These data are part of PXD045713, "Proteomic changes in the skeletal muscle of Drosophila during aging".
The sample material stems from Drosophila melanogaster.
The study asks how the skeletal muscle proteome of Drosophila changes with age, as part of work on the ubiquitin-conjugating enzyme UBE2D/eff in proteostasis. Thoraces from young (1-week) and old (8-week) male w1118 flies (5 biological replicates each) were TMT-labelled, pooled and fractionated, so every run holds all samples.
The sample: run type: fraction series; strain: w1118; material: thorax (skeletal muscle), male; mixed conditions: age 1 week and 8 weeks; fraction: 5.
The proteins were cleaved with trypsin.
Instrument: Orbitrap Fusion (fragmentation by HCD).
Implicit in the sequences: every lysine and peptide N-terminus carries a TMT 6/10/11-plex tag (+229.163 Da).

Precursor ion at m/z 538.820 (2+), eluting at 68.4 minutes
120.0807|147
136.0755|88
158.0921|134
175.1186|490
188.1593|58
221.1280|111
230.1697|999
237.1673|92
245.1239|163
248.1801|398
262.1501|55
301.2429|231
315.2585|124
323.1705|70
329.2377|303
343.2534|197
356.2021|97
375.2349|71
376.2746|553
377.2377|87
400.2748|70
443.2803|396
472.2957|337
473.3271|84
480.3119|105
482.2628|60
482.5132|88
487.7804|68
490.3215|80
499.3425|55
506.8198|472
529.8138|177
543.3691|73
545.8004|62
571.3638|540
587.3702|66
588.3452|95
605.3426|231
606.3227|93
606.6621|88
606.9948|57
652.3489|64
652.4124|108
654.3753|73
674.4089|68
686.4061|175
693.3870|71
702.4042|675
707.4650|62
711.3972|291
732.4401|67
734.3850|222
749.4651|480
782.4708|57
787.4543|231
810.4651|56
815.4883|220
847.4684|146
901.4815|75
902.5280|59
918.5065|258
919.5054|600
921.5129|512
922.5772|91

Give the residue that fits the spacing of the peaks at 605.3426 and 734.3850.
gap=129.0424; residue=glutamate (E); residue mass=129.0426

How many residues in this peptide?
Its length is 7 residues.

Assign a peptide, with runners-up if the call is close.
LEVMLSR (prob. 99%)

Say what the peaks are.
- cleaved tag, 230.1697
- b4, 702.4042
- b3, 571.3638
- y1, 175.1186
- b2, 472.2957
- y5, 605.3426
- y6, 734.3850
- b5, 815.4883
- b1, 343.2534
- precursor-18^2, 529.8138
- y2-17, 245.1239
- y1-17, 158.0921
- a1, 315.2585
- a3, 543.3691
- y3, 375.2349
- a4, 674.4089
- b6, 902.5280
- y2, 262.1501

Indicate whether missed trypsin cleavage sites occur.
None were missed.